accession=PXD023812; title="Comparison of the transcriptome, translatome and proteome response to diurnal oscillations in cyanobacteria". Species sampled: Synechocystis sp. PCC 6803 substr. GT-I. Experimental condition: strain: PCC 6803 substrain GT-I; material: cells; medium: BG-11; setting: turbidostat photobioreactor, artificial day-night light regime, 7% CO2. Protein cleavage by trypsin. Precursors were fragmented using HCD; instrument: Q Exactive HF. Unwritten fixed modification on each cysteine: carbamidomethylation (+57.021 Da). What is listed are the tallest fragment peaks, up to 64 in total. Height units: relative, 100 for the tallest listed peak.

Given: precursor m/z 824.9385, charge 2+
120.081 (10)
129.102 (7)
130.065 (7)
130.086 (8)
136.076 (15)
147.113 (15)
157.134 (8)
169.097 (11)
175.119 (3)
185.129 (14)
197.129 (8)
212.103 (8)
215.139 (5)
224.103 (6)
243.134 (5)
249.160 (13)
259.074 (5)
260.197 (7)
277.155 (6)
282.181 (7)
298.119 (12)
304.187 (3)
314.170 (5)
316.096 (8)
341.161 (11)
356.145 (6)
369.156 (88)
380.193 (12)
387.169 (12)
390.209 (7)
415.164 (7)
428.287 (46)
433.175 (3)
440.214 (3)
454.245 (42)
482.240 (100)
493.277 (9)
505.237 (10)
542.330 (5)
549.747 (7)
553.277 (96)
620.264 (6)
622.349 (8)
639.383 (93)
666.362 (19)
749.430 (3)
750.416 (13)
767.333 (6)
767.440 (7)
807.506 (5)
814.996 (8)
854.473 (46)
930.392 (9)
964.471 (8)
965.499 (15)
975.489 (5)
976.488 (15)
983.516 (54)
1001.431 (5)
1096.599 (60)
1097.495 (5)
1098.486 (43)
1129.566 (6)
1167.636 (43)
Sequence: [Gln->pyro-Glu]-QWALALESQPNPAIK
Confidence: very strong
Mass error: +0.2 ppm; Intensity explained: 76%; Bonds covered: 12 of 14; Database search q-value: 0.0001; Order not shown by the fragments: Q1-W2, P12-A13
Interpreted peaks:
* 147.11 = y1
* 260.20 = y2
* 428.29 = y4
* 542.33 = y5
* 639.38 = y6
* 767.44 = y7
* 854.47 = y8
* 983.52 = y9
* 1096.60 = y10
* 1167.64 = y11
* 298.12 = b2
* 369.16 = b3
* 482.24 = b4
* 553.28 = b5
* 666.36 = b6
* 129.10 = y1-H2O
* 130.09 = y1-NH3
* 750.42 = y7-NH3
* 965.50 = y9-H2O
* 341.16 = a3
* 454.25 = a4
* 157.13 = internal-AL-CO
* 169.10 = internal-PA
* 185.13 = internal-AL
* 212.10 = internal-PN
* 215.14 = internal-LE-CO
* 243.13 = internal-LE
* 282.18 = internal-PAI
* 314.17 = internal-ALE
* 380.19 = internal-PNPA
* 493.28 = internal-PNPAI